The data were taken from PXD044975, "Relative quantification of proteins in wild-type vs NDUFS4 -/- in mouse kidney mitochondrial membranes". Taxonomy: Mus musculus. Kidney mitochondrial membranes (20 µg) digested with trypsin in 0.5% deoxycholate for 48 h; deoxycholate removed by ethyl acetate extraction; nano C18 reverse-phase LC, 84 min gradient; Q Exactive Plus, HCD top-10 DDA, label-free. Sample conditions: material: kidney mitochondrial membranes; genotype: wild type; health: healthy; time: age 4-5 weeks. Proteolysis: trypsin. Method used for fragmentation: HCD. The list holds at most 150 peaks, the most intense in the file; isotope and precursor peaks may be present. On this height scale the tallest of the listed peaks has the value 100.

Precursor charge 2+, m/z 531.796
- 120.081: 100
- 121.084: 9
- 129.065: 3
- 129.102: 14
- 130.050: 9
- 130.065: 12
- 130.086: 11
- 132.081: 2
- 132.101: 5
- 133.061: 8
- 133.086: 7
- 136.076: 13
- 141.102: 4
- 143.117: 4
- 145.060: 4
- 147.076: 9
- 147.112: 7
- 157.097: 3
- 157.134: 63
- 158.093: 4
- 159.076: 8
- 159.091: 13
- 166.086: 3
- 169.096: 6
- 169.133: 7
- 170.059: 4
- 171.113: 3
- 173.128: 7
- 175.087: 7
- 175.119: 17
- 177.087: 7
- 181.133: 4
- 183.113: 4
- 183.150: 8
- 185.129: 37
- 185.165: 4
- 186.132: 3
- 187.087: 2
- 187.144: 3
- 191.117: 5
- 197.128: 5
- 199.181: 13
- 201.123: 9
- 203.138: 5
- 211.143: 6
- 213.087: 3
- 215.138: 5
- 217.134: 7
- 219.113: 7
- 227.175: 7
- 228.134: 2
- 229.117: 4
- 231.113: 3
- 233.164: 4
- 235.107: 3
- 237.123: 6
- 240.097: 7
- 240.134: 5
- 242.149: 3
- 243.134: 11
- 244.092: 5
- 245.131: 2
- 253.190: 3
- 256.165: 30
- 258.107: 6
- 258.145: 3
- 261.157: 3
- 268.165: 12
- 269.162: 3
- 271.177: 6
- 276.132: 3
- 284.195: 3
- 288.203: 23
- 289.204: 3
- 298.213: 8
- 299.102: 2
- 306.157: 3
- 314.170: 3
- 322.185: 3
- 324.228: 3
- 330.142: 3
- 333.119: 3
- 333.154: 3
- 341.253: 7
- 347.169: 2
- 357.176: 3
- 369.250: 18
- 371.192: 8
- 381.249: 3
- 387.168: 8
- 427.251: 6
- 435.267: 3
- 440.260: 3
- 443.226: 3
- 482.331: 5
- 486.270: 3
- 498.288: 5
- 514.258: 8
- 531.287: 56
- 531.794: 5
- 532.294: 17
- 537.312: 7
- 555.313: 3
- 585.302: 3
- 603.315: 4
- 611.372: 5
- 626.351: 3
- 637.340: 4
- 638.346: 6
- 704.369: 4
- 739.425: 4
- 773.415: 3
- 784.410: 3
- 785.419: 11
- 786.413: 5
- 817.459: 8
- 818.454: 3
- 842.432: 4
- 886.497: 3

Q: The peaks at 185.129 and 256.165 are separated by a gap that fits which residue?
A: Observed difference: 71.036. Matching residue: alanine (A). Residue mass: 71.037.

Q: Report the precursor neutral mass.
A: 1061.577 Da, found by subtracting 1.00728 from the m/z and multiplying the difference by 2.

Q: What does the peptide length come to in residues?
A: 10 residues.

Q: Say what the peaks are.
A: 177.087 y2 +AS, 185.129 b2 +AI, 256.165 b3 +A, 369.250 b4 +L, 482.331 b5 +L, 611.372 b6 +E, 739.425 b7 +Q, 886.497 b8 +F, 159.076 y2-H2O, 157.134 a2, 341.253 a4, 531.794 precursor++, 298.213 IAL internal, 347.169 QFA internal, 371.192 LEQ internal, 427.251 ALLE internal, 120.081 imm F, 121.084 imm F M+1, 186.132 b2 M+1

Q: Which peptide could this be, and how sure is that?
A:
  AIALLEQFAS, firm

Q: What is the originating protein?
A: Carboxylesterase 1F (Ces1f, Q91WU0), residues 376 to 385.

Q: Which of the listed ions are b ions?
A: b2, b3, b4, b5, b6, b7 and b8.